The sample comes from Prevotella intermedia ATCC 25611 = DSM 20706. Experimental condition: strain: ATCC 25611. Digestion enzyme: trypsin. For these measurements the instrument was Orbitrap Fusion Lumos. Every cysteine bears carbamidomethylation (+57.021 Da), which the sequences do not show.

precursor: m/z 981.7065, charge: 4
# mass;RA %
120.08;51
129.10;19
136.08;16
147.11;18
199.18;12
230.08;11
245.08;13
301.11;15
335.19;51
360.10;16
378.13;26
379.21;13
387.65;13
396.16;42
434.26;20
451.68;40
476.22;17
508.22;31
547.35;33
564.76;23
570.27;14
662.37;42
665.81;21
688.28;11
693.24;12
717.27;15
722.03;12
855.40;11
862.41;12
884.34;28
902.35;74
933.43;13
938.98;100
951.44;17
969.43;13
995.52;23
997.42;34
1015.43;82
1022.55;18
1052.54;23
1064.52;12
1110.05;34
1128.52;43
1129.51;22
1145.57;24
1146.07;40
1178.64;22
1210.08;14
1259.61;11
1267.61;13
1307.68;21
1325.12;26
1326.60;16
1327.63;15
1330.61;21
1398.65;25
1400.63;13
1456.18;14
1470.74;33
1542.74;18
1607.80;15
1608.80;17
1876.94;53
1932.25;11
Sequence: EHGVM(+15.99)M(+15.99)GQIIFDDEADNIPTAHYEGVNFVDLVSTK
Conf.: very high, 99%
Error: -1.5 ppm
Protein: Carbamoyl phosphate synthase small chain (carA, A0A2D3NE33)
Neutral mass: 3922.797 Da
Order not shown by the fragments: E1-M6, P19-A21, G25-V26, N27-V29, S33-T34
Ions assigned: F immonium at 120.08, y1-H2O at 129.10, Y immonium at 136.08, y1 at 147.11, int DN at 230.08, int DE at 245.08, int ADN at 301.11, y3 at 335.19, int DDE at 360.10, int FDD at 378.13, b7 2+ at 387.65, y4 at 434.26, b8 2+ at 451.68, b9 2+ at 508.22, y5 at 547.35, b10 2+ at 564.76, int PTAHY at 570.27, y6 at 662.37, b6 at 717.27, b8-H2O at 884.34, b8 at 902.35, y17 2+ at 938.98, b9-CH4SO at 951.44, y18 2+ at 995.52, b9-H2O at 997.42, b9 at 1015.43, y9 at 1022.55, y19 2+ at 1052.54, b10-CH4SO at 1064.52, y20 2+ at 1110.05, b10 at 1128.52, y21 2+ at 1145.57, y21 2+ isotope at 1146.07, y11 at 1178.64, y22 2+ at 1210.08, y23 2+ at 1267.61, y12 at 1307.68, y24 2+ at 1325.12, y25 2+ at 1398.65, y13 at 1470.74, y14 at 1607.80, y14 isotope at 1608.80, y17 at 1876.94